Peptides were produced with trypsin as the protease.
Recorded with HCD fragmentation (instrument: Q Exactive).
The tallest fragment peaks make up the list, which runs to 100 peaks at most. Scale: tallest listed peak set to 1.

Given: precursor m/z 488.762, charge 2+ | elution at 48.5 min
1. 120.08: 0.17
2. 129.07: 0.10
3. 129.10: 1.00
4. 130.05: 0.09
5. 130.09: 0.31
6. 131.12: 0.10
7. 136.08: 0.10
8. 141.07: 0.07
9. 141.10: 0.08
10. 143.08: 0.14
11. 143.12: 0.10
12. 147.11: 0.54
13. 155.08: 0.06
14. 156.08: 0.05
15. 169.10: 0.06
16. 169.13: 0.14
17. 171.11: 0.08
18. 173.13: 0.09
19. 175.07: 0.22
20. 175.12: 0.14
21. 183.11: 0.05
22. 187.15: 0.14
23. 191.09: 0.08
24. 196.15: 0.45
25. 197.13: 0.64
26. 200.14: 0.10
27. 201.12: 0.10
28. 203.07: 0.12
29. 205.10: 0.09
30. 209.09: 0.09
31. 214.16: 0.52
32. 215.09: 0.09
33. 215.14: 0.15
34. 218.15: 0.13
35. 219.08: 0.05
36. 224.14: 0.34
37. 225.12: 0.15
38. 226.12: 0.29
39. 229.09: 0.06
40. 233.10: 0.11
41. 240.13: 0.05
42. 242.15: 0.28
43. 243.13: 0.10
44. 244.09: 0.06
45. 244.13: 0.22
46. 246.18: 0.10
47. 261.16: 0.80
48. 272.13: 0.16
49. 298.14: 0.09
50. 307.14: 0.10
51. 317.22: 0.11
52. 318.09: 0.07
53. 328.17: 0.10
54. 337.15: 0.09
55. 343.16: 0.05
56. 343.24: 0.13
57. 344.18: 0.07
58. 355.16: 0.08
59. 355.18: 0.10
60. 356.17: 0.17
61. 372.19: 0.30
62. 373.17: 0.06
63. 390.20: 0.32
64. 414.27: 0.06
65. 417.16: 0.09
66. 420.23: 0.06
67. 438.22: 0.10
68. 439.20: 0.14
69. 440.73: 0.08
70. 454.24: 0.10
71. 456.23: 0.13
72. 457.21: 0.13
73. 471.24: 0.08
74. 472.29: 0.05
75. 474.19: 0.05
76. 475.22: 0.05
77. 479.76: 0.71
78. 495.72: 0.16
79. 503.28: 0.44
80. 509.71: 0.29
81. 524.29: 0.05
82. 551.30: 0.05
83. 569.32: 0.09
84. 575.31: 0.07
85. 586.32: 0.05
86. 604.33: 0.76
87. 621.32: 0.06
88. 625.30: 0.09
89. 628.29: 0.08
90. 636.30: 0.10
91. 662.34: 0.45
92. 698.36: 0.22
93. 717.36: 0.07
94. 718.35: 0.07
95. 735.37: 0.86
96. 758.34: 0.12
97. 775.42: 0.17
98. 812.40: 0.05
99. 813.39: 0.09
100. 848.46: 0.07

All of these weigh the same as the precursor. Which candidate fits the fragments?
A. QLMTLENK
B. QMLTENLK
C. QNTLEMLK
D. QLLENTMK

It's A: QLMTLENK. In terms of matched b and y ions, the counts are 8 for A, 4 for B, 2 for C and 4 for D.

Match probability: 99%
Annotation: 147.11 y1 | 261.16 y2 | 390.20 y3 | 503.28 y4 | 604.33 y5 | 735.37 y6 | 848.46 y7 | 242.15 b2 | 129.10 y1-H2O | 130.09 y1-NH3 | 244.13 y2-NH3 | 372.19 y3-H2O | 373.17 y3-NH3 | 586.32 y5-H2O | 717.36 y6-H2O | 718.35 y6-NH3 | 224.14 b2-H2O | 225.12 b2-NH3 | 355.18 b3-H2O | 356.17 b3-NH3 | 456.23 b4-H2O | 457.21 b4-NH3 | 569.32 b5-H2O | 698.36 b6-H2O | 812.40 b7-H2O | 813.39 b7-NH3 | 214.16 a2 | 479.76 precursor-H2O++ | 187.15 int TL-CO | 197.13 int TL-H2O | 205.10 int MT-CO | 215.09 int MT-H2O | 215.14 int TL | 233.10 int MT | 243.13 int LE | 244.09 int EN | 344.18 int TLE | 475.22 int MTLE